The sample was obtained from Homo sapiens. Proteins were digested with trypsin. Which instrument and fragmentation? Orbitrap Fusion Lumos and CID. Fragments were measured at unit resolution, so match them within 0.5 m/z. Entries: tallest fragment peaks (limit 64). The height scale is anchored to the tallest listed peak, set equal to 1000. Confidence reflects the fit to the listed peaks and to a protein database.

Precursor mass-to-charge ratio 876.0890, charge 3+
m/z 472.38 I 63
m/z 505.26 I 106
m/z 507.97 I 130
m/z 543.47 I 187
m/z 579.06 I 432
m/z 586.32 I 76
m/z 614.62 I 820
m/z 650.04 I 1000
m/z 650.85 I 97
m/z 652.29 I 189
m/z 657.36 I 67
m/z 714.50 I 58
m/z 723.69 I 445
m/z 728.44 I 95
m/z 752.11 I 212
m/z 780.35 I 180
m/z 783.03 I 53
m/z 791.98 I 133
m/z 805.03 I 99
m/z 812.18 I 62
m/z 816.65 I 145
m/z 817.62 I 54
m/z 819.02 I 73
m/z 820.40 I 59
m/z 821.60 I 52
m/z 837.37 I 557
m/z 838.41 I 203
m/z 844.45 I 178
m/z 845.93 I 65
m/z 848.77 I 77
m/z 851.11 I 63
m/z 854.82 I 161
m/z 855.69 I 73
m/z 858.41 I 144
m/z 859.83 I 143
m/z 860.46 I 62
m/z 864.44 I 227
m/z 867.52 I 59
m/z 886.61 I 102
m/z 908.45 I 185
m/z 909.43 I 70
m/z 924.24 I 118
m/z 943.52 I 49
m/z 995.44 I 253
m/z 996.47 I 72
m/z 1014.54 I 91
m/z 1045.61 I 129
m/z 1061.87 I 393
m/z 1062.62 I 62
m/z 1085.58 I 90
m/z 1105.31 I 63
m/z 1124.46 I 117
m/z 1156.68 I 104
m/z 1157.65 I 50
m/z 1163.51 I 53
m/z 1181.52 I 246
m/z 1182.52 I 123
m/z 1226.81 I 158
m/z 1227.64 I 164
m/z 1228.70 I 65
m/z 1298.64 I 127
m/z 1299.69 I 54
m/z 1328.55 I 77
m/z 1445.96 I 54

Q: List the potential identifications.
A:
1) (+229.16)-GEAVAASGAAAAAAFGESAGQM(+15.99)SNER - 99%

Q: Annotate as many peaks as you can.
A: y_4 505.26, b_10^2 507.97, b_11^2 543.47, b_12^2 579.06, b_4 586.32, b_13^2 614.62, b_14^2 650.04, y_5 652.29, b_5 657.36, b_15-H2O^2 714.50, b_15^2 723.69, b_6 728.44, b_16^2 752.11, y_6 780.35, b_17^2 816.65, y_7-NH3 820.40, y_7 837.37, y_7 isotope 838.41, a_8 844.45, b_18-H2O^2 851.11, b_18^2 859.83, b_19-H2O^2 886.61, y_8 908.45, y_8 isotope 909.43, b_20^2 924.24, b_9 943.52, y_9 995.44, b_10 1014.54, b_22^2 1061.87, b_11 1085.58, y_10 1124.46, b_12 1156.68, b_12 isotope 1157.65, y_11-H2O 1163.51, y_11 1181.52, y_11 isotope 1182.52, b_25^2 1226.81, b_13 1227.64, b_13 isotope 1228.70, b_14 1298.64, b_14 isotope 1299.69, y_12 1328.55